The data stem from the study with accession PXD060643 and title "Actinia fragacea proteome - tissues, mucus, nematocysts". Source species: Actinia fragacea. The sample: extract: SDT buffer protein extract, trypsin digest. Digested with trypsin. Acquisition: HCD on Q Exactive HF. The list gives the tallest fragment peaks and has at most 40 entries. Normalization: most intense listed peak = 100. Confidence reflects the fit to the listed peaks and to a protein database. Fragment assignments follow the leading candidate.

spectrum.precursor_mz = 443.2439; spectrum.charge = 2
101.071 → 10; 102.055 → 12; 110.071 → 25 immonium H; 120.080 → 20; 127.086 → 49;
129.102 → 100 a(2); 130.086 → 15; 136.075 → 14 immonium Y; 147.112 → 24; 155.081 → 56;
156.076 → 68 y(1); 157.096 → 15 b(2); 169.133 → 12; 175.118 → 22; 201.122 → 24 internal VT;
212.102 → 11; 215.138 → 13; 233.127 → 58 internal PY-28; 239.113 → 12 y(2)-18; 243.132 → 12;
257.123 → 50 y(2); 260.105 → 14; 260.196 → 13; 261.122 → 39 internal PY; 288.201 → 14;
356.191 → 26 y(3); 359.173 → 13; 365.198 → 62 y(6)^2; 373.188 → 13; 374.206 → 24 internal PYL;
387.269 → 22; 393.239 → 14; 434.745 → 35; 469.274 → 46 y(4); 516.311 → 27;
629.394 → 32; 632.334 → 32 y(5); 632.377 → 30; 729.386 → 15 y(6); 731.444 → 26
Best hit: GVPYLVTH (prob. 99%)
Chemical formula: C42H64N10O11
Calculated mass: 884.4756 Da
Precursor error: -2.7 ppm
Share of listed intensity explained: 55%
Cleavages seen: 6 of 7
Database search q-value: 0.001
Source protein: 40S ribosomal protein S4 (LOC116290685, A0A6P8HDA6)
Position in protein: 163-170
Measured neutral mass: 884.473 Da